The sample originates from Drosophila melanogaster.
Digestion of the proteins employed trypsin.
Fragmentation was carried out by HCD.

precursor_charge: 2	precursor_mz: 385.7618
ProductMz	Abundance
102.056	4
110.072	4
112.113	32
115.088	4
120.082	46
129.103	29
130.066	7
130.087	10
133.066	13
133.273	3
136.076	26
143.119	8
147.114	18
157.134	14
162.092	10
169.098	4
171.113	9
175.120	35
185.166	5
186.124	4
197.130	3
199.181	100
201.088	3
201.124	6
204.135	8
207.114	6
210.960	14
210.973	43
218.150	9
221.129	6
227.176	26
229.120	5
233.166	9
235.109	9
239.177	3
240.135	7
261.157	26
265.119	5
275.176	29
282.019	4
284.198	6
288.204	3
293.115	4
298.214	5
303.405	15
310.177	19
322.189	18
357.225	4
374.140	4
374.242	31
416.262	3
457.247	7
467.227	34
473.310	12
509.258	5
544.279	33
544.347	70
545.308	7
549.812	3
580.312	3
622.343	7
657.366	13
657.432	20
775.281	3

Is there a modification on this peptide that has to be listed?
None.

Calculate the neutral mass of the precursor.
Neutral mass = 2 × (m/z − 1.00728) = 769.509 Da.

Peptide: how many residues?
8 residues long.

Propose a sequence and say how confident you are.
  LLAVLGGK	secure, 99%

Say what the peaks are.
199.181 a2 | 544.347 y6 | 374.242 y4 | 129.103 y1-H2O | 227.176 b2 | 261.157 y3 | 657.432 y7 | 147.114 y1 | 473.310 y5 | 130.087 y1-NH3 | 204.135 y2 | 284.198 LAV internal | 298.214 b3 | 186.124 y2-H2O

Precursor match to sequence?
theoretical_mz=385.7604; error=+3.7 ppm.